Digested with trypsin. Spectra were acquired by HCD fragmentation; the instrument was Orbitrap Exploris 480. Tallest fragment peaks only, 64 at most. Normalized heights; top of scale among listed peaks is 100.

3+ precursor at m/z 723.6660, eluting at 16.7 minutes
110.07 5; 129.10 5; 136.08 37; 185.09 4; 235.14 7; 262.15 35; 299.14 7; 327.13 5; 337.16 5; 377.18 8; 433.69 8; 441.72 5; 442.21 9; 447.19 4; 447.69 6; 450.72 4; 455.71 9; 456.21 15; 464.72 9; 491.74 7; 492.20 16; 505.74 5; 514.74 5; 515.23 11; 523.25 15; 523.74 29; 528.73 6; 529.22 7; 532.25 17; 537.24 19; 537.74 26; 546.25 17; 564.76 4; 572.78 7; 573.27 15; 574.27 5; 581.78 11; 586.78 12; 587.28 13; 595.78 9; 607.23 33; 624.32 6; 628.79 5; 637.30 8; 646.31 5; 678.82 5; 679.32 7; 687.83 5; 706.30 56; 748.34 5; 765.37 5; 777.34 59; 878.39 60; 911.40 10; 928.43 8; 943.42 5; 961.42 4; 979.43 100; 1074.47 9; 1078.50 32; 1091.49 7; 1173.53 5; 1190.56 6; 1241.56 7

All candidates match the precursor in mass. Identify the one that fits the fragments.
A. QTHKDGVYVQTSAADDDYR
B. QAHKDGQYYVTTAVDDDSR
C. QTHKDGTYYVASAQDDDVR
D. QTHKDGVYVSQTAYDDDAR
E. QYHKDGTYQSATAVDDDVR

B, that is, QAHKDGQYYVTTAVDDDSR. Matched b and y ions per candidate: 0 for A, 20 for B, 0 for C, 0 for D and 0 for E.

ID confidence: confident
Fragment assignments: y2 = 262.15 | y3 = 377.18 | y4 = 492.20 | y5 = 607.23 | y6 = 706.30 | y7 = 777.34 | y8 = 878.39 | y9 = 979.43 | y10 = 1078.50 | y11 = 1241.56 | b3 = 337.16 | b6 = 637.30 | b7 = 765.37 | b8 = 928.43 | b8^2 = 464.72 | b9 = 1091.49 | b9^2 = 546.25 | b10 = 1190.56 | b10^2 = 595.78 | b11^2 = 646.31 | y9-H2O = 961.42 | b7-NH3 = 748.34 | b8-NH3 = 911.40 | b8-H2O^2 = 455.71 | b8-NH3^2 = 456.21 | b9-NH3 = 1074.47 | b9-H2O^2 = 537.24 | b9-NH3^2 = 537.74 | b10-NH3 = 1173.53 | b10-H2O^2 = 586.78 | b10-NH3^2 = 587.28 | b12-H2O^2 = 687.83 | int. YY-CO = 299.14 | int. YY = 327.13 | immonium H = 110.07 | immonium Y = 136.08